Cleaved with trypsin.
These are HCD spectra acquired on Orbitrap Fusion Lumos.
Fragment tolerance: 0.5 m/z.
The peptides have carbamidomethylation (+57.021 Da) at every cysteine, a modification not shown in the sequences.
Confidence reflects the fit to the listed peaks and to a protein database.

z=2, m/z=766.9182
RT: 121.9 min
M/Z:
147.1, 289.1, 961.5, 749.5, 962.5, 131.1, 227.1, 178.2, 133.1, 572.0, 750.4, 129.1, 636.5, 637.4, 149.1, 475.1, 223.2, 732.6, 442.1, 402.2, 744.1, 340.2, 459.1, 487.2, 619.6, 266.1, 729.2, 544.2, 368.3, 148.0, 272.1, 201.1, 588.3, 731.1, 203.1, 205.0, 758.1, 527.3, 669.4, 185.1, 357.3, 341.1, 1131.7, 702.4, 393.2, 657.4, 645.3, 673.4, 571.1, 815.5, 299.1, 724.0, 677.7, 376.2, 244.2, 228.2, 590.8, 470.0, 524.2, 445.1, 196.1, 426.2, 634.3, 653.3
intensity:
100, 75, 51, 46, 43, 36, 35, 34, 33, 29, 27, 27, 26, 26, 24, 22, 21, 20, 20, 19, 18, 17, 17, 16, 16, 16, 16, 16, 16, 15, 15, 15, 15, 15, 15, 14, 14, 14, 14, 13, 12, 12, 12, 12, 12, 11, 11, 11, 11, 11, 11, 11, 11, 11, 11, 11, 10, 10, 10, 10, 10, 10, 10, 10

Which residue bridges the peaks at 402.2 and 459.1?
The separation is 56.9, consistent with glycine (G) at residue mass 57.0.

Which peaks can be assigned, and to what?
ion	m/z
y1+ +K	147.1
y3+ +AA	289.1
y5+ +LW	588.3
y6++ +Y	376.2
y8+ +PL	961.5
y10+ +GL	1131.7
b3+ +CQL	402.2
b4+ +G	459.1
b6+ +LP	669.4
y1-H2O+	129.1
b4-NH3+	442.1
a1+	133.1
a5+	544.2
b2-NH3+ or y3-NH3+	272.1
prec-H2O++	758.1

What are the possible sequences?
CQLGLPLYLWAAK (confident)

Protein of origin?
CST complex subunit CTC1 (Ctc1, Q5SUQ9), residues 458 to 470.

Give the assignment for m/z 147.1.
At m/z 147.1 the ion is y1+, which denotes the last residue (K), charge 1+.

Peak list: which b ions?
b3, b4 and b6.

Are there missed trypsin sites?
None were missed.